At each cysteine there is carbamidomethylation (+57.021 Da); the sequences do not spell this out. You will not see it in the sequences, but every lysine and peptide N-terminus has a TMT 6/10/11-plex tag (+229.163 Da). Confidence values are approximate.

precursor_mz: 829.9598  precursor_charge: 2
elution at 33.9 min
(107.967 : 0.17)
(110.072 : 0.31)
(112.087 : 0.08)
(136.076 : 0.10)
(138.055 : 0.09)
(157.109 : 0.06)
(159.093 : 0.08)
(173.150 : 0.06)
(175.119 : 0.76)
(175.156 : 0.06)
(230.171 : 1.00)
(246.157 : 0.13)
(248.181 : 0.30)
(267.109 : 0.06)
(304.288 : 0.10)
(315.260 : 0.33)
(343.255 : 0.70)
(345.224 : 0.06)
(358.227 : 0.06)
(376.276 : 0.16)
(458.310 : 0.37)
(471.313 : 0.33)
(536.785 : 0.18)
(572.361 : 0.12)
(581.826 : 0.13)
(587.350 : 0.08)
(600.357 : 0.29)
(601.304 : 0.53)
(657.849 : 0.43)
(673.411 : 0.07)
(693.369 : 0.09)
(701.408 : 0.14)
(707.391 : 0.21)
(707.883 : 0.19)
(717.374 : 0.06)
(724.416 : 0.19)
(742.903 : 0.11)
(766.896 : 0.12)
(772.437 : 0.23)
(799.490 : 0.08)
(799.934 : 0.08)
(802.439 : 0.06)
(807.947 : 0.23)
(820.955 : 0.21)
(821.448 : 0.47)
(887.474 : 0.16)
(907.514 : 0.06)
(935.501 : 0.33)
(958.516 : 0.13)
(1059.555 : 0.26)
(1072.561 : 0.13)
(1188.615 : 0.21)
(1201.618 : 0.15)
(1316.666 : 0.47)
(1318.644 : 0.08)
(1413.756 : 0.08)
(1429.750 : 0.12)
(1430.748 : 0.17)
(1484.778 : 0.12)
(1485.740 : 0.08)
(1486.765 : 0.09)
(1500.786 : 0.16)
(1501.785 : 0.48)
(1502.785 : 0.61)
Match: LQETAYHELVAR
Chance of being right: 0.99
Chemical formula: C71[13C]4H120N19[15N]O22
Calculated mass: 1657.8991 Da
Mass error: +3.6 ppm
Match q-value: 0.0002
Residues the ladder does not order: none
What each peak is: tag ion 230.171; y(1) 175.119; b(1) 343.255; b(8)^2+ 601.304; y(11) 1316.666; precursor-NH3^2+ 821.448; b(9)^2+ 657.849; y(4) 458.310; a(1) 315.260; b(6) 935.501; b(2) 471.313; H immonium 110.072; b(3) 600.357; y(9) 1059.555; b(5) 772.437; y(10) 1188.615; precursor-H2O^2+ 820.955; b(10)^2+ 707.391; y(6) 724.416; b(7)^2+ 536.785; y(7) 887.474; b(8) 1201.618; b(4) 701.408; b(7) 1072.561; y(2) 246.157; y(8) 958.516; b(11) 1484.778; a(3) 572.361; b(11)^2+ 742.903; Y immonium 136.076; R-NH3 immonium 112.087; y(5) 587.350; b(10) 1413.756; a(4) 673.411; a(6) 907.514; int. HE 267.109; y(1)-H2O 157.109; y(3) 345.224

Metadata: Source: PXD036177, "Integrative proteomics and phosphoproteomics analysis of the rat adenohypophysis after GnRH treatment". This sample is of Rattus norvegicus origin. Sample conditions: material: adenohypophysis; multiplexed conditions: negative control and GnRH (gonadorelin) treated. Proteins were proteolysed with trypsin. Fragmentation by HCD; spectra measured on Q Exactive HF.